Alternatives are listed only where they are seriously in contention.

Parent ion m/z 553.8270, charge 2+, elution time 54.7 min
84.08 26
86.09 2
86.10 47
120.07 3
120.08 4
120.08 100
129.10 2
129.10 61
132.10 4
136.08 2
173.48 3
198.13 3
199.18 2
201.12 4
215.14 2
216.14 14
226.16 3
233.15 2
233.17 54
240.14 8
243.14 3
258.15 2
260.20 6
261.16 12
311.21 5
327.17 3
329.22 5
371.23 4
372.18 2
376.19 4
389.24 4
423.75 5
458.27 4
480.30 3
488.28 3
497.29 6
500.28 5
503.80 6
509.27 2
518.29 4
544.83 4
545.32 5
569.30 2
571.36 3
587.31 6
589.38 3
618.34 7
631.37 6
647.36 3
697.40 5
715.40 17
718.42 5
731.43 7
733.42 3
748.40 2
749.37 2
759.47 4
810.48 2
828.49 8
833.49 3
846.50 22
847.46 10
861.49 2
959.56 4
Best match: FLSKIEEKL
Probability: 99%
Modified residues: none; Molecular formula: C52H87N11O15; Theoretical neutral mass: 1105.6383 Da; Precursor mass error: +1.0 ppm; Intensity explained: 70%; Cleavages seen: 8 of 8; Precursor neutral mass: 1105.639 Da; Order not shown by the fragments: none
Fragment annotation: [(132.10, "y1"), (260.20, "y2"), (389.24, "y3"), (518.29, "y4"), (631.37, "y5"), (759.47, "y6"), (846.50, "y7"), (423.75, "y7++"), (480.30, "y8++"), (261.16, "b2"), (589.38, "b5"), (718.42, "b6"), (847.46, "b7"), (488.28, "b8++"), (371.23, "y3-H2O"), (500.28, "y4-H2O"), (828.49, "y7-H2O"), (571.36, "b5-H2O"), (233.17, "a2"), (544.83, "prec-H2O++"), (198.13, "internal SK-H2O"), (201.12, "internal LS"), (215.14, "internal IE-CO"), (216.14, "internal SK"), (240.14, "internal EK-H2O"), (243.14, "internal IE"), (258.15, "internal EK"), (311.21, "internal LSK-H2O"), (329.22, "internal LSK"), (372.18, "internal IEE"), (458.27, "internal SKIE"), (84.08, "K-NH3 immonium"), (86.10, "L/I immonium"), (120.08, "F immonium"), (545.32, "prec-H2O++ M+1")]

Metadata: Sample: Homo sapiens. Conditions of this sample: run type: fraction series; strain: SK-N-MC expressing HLA-A*02:01; material: cells; health: Ewing sarcoma; treatment: interferon gamma; dose: 100 IU/mL; time: 24 h; extract: HLA class I peptides (bb7.2 immunoprecipitation); fraction: 1. Sample preparation did not include digestion with a protease. The instrument in this experiment was Orbitrap Fusion; ions were fragmented by HCD.